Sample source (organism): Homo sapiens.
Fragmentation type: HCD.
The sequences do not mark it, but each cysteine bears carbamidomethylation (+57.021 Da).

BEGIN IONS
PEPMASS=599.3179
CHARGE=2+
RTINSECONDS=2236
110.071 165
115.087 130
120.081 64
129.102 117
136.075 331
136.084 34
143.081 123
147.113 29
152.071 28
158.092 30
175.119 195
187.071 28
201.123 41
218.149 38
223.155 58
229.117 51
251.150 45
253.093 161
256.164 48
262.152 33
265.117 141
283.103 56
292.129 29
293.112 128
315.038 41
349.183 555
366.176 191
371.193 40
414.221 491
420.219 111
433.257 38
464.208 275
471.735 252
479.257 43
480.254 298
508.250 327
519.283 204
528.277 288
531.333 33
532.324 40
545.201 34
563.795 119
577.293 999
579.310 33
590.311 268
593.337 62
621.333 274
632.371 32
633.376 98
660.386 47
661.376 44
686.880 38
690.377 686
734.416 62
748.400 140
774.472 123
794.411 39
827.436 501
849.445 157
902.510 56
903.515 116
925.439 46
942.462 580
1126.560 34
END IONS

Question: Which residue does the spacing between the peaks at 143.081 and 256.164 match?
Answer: Observed difference: 113.083. Matching residue: leucine or isoleucine (L/I). Residue mass: 113.084.

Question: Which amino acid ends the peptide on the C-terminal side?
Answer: Residue: arginine (R).

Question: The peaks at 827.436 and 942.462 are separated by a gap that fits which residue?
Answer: They sit 115.026 apart, and that matches aspartate (D) (residue mass 115.027).

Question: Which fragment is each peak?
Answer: y1 175.119 | y2 262.152 | y3 349.183 | y4 464.208 | y5 577.293 | y6 690.377 | y7 827.436 | y7++ 414.221 | y8 942.462 | y8++ 471.735 | y9++ 528.277 | y10++ 563.795 | b2 143.081 | b3 256.164 | b4 371.193 | b5 508.250 | b6 621.333 | b7 734.416 | b8 849.445 | y1-NH3 158.092 | y8-NH3 925.439 | a2 115.087 | a5 480.254 | a6 593.337 | precursor-H2O++ 590.311 | int(ID-CO) 201.123 | int(HI-CO) 223.155 | int(ID) 229.117 | int(HI) 251.150 | int(DH) 253.093 | int(IDH) 366.176 | Imm-H 110.071

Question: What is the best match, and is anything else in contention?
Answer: AAIDHILDSSR (strong, 90%)

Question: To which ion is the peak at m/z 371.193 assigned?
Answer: m/z 371.193 represents b4, namely the first 4 residues (AAID), charge 1+.

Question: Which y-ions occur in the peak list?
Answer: y1, y2, y3, y4, y5, y6, y7, y8, y9 and y10.

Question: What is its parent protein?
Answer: E3 ubiquitin-protein ligase MGRN1 (MGRN1, O60291), residues 431 to 441.

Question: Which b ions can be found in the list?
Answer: b2, b3, b4, b5, b6, b7 and b8.